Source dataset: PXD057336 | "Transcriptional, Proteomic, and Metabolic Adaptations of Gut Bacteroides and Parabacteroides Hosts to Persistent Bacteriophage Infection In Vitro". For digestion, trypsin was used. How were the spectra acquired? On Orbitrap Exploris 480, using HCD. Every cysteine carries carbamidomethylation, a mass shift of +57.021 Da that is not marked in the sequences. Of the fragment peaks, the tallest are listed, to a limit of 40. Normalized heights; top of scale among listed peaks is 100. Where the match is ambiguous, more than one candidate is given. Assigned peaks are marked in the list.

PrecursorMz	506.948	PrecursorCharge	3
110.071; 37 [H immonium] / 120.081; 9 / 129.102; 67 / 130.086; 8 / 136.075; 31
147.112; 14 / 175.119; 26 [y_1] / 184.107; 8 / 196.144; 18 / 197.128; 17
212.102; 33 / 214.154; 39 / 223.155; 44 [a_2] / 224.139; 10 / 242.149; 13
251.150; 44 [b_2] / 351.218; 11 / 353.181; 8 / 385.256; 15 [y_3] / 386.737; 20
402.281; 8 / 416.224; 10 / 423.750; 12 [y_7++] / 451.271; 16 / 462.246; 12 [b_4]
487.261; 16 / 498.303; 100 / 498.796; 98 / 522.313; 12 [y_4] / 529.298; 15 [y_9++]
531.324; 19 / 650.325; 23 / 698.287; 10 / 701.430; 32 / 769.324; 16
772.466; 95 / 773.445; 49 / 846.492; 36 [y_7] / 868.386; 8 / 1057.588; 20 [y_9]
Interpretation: HLPNPNPNIHPIR
Assignment confidence: almost certain, 99%
Other candidates: -
Elemental formula: C68H107N23O17
Matched intensity: 25%
Cleavages seen: 6 of 12
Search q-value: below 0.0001
Protein match: Polyphosphate kinase (ppk, A0A412YDD3)
Position in protein: 324-336
Precursor neutral mass: 1517.822 Da
Order not shown by the fragments: H1-L2, P3-N4, P5-N6, P7-I9, P11-I12